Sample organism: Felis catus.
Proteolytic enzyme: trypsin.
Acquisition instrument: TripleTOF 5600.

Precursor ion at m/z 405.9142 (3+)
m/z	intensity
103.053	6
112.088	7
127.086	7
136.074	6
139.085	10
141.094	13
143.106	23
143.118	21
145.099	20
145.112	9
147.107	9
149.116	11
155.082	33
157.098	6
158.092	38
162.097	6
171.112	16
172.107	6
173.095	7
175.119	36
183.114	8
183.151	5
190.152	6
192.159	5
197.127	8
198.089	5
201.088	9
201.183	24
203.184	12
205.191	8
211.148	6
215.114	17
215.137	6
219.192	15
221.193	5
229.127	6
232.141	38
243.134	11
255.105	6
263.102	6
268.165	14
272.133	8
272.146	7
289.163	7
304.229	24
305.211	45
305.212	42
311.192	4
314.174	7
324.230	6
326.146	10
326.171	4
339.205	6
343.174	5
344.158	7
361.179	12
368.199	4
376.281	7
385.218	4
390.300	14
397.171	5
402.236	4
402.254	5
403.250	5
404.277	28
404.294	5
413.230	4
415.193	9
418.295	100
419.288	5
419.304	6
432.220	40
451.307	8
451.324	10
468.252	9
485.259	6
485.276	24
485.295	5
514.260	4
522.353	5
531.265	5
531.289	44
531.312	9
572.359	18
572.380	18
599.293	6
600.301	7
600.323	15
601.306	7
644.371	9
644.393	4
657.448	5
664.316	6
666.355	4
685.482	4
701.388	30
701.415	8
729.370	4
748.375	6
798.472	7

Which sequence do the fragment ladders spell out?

A neutral mass of 1214.721 Da follows from the precursor at m/z 405.9142 with charge 3+.

y series | from C-terminus | start H2O + H+ (19.018):
y1 175.119: +156.101 = R
y2 232.141: +57.022 = G
y3 361.179: +129.038 = E
y4 432.220: +71.041 = A
y5 531.289: +99.069 = V
y6 644.371: +113.082 = L/I
y7 701.388: +57.017 = G
From the end of the y ladder to the whole peptide (MH+): 514.34 = possibly L/I + P, after taking off the terminal +304.21

We read the b series from the N-terminus, starting from a proton (1.007):
b1 418.295: +417.288 = L/I with the terminal +304.21
b3 572.380: +154.085 = possibly G + P

Across the two ladders, b 418.295 to the complement of y 701.388: 97.05 = P

Answer: the peptide is [iTRAQ8plex]-LPGIVAEGR, with calculated mass 1214.729 Da. The masses do not tell L from I, so that choice is not read from the ladders.

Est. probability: 0.99
Peak assignments: 418.295 b1+; 531.289 y5+; 305.212 cleaved tag; 432.220 y4+; 232.141 y2+; 158.092 y1-NH3+; 175.119 y1+; 701.388 y7+; 572.380 b3+; 215.114 y2-NH3+; 390.300 a1+; 268.165 internal PGI; 361.179 y3+; 415.193 y4-NH3+; 644.371 y6+; 112.088 imm. R-NH3; 344.158 y3-NH3+; 314.174 y6-NH3++; 343.174 y3-H2O+; 514.260 y5-NH3+